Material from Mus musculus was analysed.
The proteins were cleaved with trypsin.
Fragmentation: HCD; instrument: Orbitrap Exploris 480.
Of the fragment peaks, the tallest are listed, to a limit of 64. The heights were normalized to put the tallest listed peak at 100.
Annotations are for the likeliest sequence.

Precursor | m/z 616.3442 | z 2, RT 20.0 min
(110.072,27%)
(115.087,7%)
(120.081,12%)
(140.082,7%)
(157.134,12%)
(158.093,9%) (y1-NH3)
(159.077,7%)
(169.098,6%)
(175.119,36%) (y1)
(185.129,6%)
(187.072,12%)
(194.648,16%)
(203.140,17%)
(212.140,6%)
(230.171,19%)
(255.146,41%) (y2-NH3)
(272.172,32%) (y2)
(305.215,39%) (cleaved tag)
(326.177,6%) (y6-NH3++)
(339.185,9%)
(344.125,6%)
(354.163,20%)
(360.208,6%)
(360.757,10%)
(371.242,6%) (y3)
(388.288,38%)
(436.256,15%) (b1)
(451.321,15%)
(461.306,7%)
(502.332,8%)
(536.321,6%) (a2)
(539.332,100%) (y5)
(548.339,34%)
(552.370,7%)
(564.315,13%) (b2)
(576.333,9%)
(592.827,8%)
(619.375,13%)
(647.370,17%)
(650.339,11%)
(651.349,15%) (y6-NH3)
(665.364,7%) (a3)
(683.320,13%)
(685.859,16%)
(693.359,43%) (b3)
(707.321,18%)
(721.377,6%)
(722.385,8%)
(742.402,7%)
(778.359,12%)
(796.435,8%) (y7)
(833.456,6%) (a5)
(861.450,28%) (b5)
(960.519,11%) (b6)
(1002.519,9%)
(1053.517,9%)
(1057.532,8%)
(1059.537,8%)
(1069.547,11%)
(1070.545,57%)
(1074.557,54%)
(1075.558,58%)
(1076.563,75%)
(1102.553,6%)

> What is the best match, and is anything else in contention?
[+304.2071]-MQEPAVPR (secure, 99%)

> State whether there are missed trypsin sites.
No missed sites.

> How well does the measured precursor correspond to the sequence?
A theoretical m/z of 616.3430 puts the error at +1.9 ppm.

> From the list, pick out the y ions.
y1, y2, y3, y5 and y7.

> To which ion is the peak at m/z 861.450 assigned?
That's b5 at m/z 861.450, in other words the first 5 residues (MQEPA), charge 1+.